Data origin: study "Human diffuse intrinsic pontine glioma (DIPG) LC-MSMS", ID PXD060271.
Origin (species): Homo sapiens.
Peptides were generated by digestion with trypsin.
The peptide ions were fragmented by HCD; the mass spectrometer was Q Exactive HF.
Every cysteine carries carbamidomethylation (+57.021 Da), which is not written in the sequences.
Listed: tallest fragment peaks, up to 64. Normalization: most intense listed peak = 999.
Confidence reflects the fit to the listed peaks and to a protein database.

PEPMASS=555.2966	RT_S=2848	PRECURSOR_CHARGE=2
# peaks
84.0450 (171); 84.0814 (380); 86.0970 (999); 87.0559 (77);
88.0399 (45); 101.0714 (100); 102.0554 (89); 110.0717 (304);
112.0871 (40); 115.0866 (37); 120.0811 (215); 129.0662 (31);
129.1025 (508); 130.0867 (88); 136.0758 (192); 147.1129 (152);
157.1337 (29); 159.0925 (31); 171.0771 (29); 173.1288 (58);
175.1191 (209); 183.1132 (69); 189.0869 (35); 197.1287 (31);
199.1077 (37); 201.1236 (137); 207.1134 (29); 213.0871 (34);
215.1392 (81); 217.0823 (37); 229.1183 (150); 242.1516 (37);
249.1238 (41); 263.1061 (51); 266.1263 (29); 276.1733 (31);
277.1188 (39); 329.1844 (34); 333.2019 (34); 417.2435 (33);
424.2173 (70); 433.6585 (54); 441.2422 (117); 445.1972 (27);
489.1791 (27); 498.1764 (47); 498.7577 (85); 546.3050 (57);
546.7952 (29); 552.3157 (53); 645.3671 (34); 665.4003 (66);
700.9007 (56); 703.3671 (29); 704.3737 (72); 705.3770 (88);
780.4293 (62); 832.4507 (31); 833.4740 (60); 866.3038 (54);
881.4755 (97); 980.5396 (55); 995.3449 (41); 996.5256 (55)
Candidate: LDTDLKNYK
Posterior probability: 99%
Mods: none
Theoretical neutral mass: 1108.5764 Da
Intensity explained: 55%
Protein: COP9 signalosome complex subunit 1 (GPS1, Q13098)
Position in protein: 145-153
Protein's organism: Homo sapiens
Precursor neutral mass: 1108.579 Da
Order not fixed by the main ion series: N7-Y8
Peak assignments:
- 84.0814: K-NH3 immonium
- 86.0970: L/I immonium
- 87.0559: N immonium
- 88.0399: D immonium
- 129.1025: y1-H2O+
- 130.0867: y1-NH3+
- 136.0758: Y immonium
- 147.1129: y1+
- 201.1236: a2+
- 229.1183: b2+
- 333.2019: y5++
- 424.2173: y3+
- 441.2422: y7++
- 445.1972: b4+
- 498.7577: y8++
- 552.3157: y4+
- 665.4003: y5+
- 780.4293: y6+
- 881.4755: y7+